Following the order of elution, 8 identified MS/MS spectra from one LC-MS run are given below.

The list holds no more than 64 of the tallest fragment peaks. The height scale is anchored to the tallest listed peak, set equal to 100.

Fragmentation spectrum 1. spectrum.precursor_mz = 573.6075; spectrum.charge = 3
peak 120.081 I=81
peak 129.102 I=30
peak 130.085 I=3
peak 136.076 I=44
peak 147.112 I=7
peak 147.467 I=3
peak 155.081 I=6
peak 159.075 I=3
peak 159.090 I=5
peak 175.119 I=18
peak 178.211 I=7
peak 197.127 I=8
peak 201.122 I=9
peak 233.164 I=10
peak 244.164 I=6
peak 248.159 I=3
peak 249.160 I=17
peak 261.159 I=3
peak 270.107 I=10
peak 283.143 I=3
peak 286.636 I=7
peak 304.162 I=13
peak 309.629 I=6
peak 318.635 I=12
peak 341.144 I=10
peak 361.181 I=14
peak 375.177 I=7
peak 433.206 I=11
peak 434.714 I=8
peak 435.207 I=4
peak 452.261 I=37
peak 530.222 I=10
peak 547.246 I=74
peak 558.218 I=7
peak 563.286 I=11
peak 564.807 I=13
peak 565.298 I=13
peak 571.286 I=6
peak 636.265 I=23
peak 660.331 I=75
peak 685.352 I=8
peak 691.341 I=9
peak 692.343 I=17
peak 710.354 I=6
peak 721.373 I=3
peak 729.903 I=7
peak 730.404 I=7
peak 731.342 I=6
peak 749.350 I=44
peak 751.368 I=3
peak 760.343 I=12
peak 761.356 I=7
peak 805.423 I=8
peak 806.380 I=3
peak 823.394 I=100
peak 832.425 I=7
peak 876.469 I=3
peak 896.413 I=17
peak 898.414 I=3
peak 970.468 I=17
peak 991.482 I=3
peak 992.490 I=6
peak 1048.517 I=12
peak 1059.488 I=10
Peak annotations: 823.394 y6, 120.081 Imm-F, 660.331 y5, 547.246 y4, 136.076 Imm-Y, 749.350 b7, 636.265 b6, 175.119 y1, 970.468 y7, 896.413 b8, 304.162 y2, 318.635 b6++, 433.206 y3, 1059.488 b9, 530.222 y4-NH3, 233.164 int(LF-CO), 685.352 b7-CH4SO, 832.425 b8-CH4SO, 375.177 b7++, 731.342 b7-H2O, 309.629 b6-H2O++, 261.159 int(LF), 806.380 y6-NH3, 159.075 a2
Leading candidate: GEKSSM[Oxidation]LFYINEER [99%]
Molecular formula: C74H115N19O26S
Bond coverage: 8 of 13
Precursor neutral mass: 1717.801 Da

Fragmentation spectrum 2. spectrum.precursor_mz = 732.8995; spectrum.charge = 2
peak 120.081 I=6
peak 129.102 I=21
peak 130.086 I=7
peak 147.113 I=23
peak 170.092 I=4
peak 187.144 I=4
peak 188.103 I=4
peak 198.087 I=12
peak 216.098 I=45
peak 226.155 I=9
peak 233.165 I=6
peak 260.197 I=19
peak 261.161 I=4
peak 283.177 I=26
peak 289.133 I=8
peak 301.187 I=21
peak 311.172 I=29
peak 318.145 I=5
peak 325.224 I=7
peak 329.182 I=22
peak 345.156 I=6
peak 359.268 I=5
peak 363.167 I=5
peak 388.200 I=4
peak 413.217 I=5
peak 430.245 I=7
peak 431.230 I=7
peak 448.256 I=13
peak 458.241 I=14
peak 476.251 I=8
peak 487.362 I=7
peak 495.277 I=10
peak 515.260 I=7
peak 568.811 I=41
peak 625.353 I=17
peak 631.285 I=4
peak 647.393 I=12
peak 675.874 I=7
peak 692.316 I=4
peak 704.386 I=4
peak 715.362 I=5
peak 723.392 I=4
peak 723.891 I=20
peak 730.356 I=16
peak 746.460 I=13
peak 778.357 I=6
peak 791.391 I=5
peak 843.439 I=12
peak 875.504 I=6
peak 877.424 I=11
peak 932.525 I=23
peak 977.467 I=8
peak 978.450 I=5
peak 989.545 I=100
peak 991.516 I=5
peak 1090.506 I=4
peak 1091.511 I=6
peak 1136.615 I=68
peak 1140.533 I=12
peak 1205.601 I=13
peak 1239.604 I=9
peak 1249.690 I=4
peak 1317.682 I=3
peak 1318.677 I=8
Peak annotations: 989.545 y9, 1136.615 y10, 216.098 b3, 568.811 y10++, 311.172 b4-H2O, 932.525 y8, 147.113 y1, 329.182 b4, 301.187 a4, 129.102 y1-H2O, 723.891 precursor-H2O++, 260.197 y2, 625.353 y11++, 458.241 b5-H2O, 448.256 a5, 1205.601 b12, 746.460 y6, 198.087 b3-H2O, 647.393 y5, 495.277 y9++, 289.133 int(C[Carbamidomethyl]K), 1318.677 b13, 476.251 b5, 130.086 y1-NH3, 675.874 y12++, 487.362 y4, 515.260 b6-H2O, 875.504 y7, 233.165 int(LF-CO), 120.081 Imm-F, 359.268 y3, 188.103 a3, 1249.690 y11, 261.161 int(LF), 388.200 int(VC[Carbamidomethyl]K), 704.386 y13++
Leading candidate: GGTLFGGEVC[Carbamidomethyl]KVIK [99%]
Molecular formula: C65H109N17O19S
Bond coverage: 13 of 13
Precursor neutral mass: 1463.784 Da

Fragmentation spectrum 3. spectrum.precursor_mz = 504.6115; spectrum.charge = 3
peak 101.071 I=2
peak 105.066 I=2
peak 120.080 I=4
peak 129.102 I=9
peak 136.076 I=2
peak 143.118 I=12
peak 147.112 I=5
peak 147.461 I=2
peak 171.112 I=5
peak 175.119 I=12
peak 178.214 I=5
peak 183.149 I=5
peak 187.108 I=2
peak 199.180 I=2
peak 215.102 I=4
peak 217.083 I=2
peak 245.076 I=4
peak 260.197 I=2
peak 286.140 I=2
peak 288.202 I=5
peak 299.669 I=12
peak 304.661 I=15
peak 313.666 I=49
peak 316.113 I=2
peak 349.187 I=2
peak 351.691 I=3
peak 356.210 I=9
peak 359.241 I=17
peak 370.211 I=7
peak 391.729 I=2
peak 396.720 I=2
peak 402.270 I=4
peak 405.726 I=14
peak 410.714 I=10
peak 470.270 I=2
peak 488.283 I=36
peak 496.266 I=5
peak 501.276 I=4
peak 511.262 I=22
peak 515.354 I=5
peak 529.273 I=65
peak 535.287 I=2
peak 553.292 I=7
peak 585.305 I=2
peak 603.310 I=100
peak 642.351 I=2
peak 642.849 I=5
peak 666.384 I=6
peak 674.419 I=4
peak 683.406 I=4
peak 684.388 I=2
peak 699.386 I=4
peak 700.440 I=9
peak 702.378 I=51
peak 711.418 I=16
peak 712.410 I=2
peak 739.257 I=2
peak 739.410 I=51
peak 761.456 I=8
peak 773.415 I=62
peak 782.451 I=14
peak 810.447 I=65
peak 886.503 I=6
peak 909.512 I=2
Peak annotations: 603.310 y5, 810.447 b8, 529.273 b5, 773.415 y7, 702.378 y6, 739.410 b7, 313.666 b6++, 488.283 y4, 511.262 b5-H2O, 359.241 y3, 711.418 a7, 304.661 b6-H2O++, 405.726 b8++, 782.451 a8, 175.119 y1, 143.118 int(LG-CO), 370.211 b7++, 886.503 y8, 171.112 int(LG), 288.202 y2, 501.276 a5, 245.076 int(DE), 215.102 int(VD), 351.691 y6++, 396.720 b8-H2O++, 470.270 y4-H2O, 286.140 int(AVD), 316.113 int(DEA), 909.512 b9, 585.305 y5-H2O, 217.083 int(DE-CO), 712.410 a7 M+1, 187.108 int(VD-CO)
Leading candidate: DRLGSPLAVDEALR [99%]
Molecular formula: C64H110N20O22
Bond coverage: 9 of 13
Precursor neutral mass: 1510.813 Da
Probably co-isolated: EEIKALQGQLAALK [z=3] - 147.112 y1, 260.197 y2, 402.270 y4, 515.354 y5, 684.388 b6, 700.440 y7

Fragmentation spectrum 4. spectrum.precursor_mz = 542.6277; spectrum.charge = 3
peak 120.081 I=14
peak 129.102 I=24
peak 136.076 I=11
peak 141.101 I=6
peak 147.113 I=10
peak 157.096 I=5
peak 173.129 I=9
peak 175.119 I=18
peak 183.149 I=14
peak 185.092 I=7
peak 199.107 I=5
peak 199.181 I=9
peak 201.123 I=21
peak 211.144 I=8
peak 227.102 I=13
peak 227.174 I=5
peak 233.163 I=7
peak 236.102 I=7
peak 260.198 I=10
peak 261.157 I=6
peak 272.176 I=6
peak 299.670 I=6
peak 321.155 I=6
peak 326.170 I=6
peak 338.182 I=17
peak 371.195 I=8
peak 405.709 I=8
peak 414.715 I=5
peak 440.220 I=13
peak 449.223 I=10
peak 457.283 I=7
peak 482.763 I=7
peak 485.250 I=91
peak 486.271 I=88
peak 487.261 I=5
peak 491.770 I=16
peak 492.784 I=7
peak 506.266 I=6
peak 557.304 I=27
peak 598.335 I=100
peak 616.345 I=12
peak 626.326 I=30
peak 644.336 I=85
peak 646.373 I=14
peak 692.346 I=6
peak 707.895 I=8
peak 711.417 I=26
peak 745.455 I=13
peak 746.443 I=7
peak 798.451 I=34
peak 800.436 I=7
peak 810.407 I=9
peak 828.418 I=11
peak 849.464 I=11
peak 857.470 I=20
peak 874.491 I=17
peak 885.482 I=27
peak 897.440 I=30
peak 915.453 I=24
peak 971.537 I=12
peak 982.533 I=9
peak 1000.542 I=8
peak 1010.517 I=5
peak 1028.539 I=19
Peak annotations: 598.335 y4, 485.250 y3, 644.336 b6, 798.451 y6, 626.326 b6-H2O, 897.440 b9-H2O, 557.304 b5, 885.482 y7, 711.417 y5, 915.453 b9, 201.123 int(SL), 1028.539 b10, 175.119 y1, 338.182 y2, 491.770 y8++, 120.081 Imm-F, 616.345 a6, 136.076 Imm-Y, 828.418 b8, 449.223 b9-H2O++, 982.533 y8, 199.181 int(LI-CO), 810.407 b8-H2O, 173.129 int(SL-CO), 371.195 b7++, 1000.542 a10, 405.709 b8-H2O++, 482.763 y8-H2O++, 233.163 int(IF-CO), 185.092 int(SP), 800.436 a8, 261.157 int(IF), 299.670 y4++, 321.155 y2-NH3, 227.174 int(LI), 414.715 b8++, 1010.517 b10-H2O, 157.096 int(SP-CO)
Leading candidate: LRASESPSSLIFYR [99%]
Molecular formula: C73H116N20O22
Bond coverage: 9 of 13
Precursor neutral mass: 1624.861 Da

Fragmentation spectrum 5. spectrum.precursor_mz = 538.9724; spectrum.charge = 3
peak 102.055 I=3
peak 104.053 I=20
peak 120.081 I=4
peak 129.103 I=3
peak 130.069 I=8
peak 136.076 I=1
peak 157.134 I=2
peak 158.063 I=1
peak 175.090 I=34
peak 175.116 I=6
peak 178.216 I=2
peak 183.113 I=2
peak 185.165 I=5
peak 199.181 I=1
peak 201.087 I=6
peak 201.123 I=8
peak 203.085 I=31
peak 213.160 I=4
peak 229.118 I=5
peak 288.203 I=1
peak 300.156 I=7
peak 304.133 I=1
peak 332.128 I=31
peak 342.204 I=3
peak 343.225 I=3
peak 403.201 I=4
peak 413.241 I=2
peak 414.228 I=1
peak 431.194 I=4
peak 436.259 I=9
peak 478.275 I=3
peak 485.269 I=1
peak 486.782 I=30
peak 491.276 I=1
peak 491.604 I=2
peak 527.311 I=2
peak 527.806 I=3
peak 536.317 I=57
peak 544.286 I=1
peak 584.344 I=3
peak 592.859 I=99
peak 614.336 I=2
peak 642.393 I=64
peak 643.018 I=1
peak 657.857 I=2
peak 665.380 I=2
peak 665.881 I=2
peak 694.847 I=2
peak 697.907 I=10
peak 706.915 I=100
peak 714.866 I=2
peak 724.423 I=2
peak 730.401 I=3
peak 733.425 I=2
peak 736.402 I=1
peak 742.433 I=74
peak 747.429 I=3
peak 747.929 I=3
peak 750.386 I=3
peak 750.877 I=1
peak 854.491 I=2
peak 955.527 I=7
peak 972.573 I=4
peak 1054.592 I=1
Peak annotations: 706.915 y12++, 592.859 y10++, 742.433 y13++, 642.393 y11++, 536.317 y9++, 175.090 a2, 203.085 b2, 332.128 b3, 486.782 y8++, 104.053 Imm-M, 697.907 y12-H2O++, 436.259 y7++, 201.123 int(VT), 300.156 int(AEV), 955.527 y8-NH3, 175.116 y1, 201.087 int(AE), 229.118 int(EV), 185.165 int(VL-CO), 431.194 b4, 403.201 a4, 213.160 int(VL), 342.204 int(EVL), 584.344 y10-NH3++, 102.055 Imm-E, 527.806 y9-NH3++, 478.275 y8-NH3++, 343.225 y5++, 733.425 y13-H2O++, 413.241 int(AEVL), 183.113 int(VT-H2O), 527.311 y9-H2O++, 854.491 y7-NH3, 304.133 a3, 1054.592 y9-NH3, 288.203 y2
Leading candidate: MAEVLVTGEQLRLR [99%]
Molecular formula: C69H123N21O21S
Bond coverage: 10 of 13
Precursor neutral mass: 1613.895 Da

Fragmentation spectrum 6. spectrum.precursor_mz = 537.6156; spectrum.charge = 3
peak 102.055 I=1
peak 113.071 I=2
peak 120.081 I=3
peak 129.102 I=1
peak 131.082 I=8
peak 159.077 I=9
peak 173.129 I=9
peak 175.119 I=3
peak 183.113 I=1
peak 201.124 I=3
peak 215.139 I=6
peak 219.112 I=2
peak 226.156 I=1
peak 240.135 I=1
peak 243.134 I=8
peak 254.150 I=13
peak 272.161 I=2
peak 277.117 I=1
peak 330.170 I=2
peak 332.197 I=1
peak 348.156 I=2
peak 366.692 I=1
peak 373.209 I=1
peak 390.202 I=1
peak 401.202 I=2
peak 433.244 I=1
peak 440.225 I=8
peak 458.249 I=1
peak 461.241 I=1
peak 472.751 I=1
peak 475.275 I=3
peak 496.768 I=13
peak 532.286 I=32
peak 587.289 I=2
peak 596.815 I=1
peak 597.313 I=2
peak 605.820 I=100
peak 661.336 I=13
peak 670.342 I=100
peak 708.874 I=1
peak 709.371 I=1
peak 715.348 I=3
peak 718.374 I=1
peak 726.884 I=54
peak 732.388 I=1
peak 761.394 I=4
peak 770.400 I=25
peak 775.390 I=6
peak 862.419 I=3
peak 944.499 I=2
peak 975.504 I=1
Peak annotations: 605.820 y10++, 670.342 y11++, 726.884 y12++, 532.286 y9++, 770.400 y13++, 254.150 b3-H2O, 496.768 y8++, 661.336 y11-H2O++, 159.077 b2, 173.129 int(SL-CO), 243.134 int(LE), 131.082 a2, 440.225 y7++, 215.139 int(LE-CO), 761.394 y13-H2O++, 201.124 int(SL), 715.348 y6-NH3, 175.119 y1, 862.419 y7-NH3, 120.081 Imm-F, 475.275 y4, 401.202 b4, 597.313 y10-NH3++, 348.156 int(EFA), 330.170 int(SLE), 272.161 b3, 219.112 int(FA), 587.289 y5-NH3, 975.504 y8-NH3, 277.117 int(EF), 732.388 b7, 458.249 y4-NH3, 373.209 a4, 390.202 int(LEF), 718.374 y12-NH3++, 461.241 int(LEFA), 596.815 y10-H2O++, 332.197 int(FAL), 366.692 y6++, 183.113 int(SL-H2O), 102.055 Imm-E
Leading candidate: ASLEFALFQEGSRR [99%]
Molecular formula: C71H111N21O22
Bond coverage: 10 of 13
Precursor neutral mass: 1609.825 Da

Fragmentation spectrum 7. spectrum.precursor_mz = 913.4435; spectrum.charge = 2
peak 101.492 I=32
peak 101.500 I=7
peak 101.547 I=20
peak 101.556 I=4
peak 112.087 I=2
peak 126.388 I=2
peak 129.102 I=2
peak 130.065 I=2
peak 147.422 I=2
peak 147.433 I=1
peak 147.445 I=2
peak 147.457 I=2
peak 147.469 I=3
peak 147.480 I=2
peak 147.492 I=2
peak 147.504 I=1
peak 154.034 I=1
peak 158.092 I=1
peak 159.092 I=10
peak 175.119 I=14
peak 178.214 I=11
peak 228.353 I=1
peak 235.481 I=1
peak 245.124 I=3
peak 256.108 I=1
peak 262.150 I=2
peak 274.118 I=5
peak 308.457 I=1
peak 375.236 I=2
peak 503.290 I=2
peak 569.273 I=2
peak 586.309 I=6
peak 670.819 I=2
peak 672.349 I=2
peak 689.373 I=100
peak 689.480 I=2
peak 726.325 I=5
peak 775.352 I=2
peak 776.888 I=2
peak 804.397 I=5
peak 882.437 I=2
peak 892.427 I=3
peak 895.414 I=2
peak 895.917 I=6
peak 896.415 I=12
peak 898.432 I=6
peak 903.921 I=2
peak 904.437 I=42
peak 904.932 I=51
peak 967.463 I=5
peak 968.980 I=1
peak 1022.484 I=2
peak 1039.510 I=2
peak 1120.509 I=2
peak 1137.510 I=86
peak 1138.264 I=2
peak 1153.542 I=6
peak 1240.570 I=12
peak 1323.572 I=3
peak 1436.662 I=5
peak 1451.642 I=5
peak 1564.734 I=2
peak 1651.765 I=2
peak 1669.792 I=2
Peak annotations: 689.373 y5, 1137.510 b9, 904.932 precursor-NH3++, 904.437 precursor-H2O++, 175.119 y1, 1240.570 y9, 159.092 Imm-W, 586.309 b5, 1153.542 y8, 967.463 y7, 274.118 b2, 1451.642 b11, 804.397 y6, 726.325 b11++, 1436.662 y11-NH3, 245.124 y2-NH3, 1323.572 b10, 1022.484 b8, 672.349 y5-NH3, 262.150 y2, 776.888 y12++, 1564.734 b12, 112.087 Imm-R-NH3, 1651.765 b13, 503.290 y4, 375.236 y3, 256.108 b2-H2O, 158.092 y1-NH3
Leading candidate: WSVGRSWYDWQLSR [99%]
Molecular formula: C85H116N24O22
Bond coverage: 10 of 13
Precursor neutral mass: 1824.872 Da

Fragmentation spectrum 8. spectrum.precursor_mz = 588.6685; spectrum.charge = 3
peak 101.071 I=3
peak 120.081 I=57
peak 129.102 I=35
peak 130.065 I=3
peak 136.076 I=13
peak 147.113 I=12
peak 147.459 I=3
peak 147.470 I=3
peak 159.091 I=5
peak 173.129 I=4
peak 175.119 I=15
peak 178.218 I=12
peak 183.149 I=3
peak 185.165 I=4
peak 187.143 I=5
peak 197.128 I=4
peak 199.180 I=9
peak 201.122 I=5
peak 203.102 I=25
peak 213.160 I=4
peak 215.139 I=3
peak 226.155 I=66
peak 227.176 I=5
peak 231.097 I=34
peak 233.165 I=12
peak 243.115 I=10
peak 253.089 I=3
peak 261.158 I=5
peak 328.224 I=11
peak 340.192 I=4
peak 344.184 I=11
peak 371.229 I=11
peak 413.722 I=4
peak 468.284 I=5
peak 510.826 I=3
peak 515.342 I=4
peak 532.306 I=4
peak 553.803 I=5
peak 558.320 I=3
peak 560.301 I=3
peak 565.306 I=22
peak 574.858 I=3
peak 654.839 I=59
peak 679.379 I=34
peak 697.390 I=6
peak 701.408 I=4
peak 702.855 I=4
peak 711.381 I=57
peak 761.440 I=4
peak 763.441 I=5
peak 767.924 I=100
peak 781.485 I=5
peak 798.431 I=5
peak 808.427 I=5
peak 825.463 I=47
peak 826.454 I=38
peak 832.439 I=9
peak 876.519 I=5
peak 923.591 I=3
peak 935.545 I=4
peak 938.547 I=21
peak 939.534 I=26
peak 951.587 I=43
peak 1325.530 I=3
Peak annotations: 120.081 Imm-F, 825.463 y6, 826.454 b7, 679.379 b6, 939.534 b8, 565.306 y4, 938.547 y7, 175.119 y1, 136.076 Imm-Y, 371.229 b3, 697.390 y11++, 468.284 b4, 808.427 b7-H2O, 340.192 b6++, 413.722 b7++
Leading candidate: KEIPPNFLLFNLYR [99%]
Molecular formula: C86H130N20O20
Bond coverage: 7 of 13
Precursor neutral mass: 1762.984 Da

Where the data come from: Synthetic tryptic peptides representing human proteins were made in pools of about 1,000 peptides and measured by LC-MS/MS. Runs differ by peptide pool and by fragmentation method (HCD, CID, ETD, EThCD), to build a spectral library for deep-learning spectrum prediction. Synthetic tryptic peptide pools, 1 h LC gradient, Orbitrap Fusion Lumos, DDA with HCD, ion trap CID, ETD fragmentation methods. Sample conditions: run type: standard; material: synthetic tryptic peptide pool. Fragmentation mode: HCD. Source: synthetic peptides.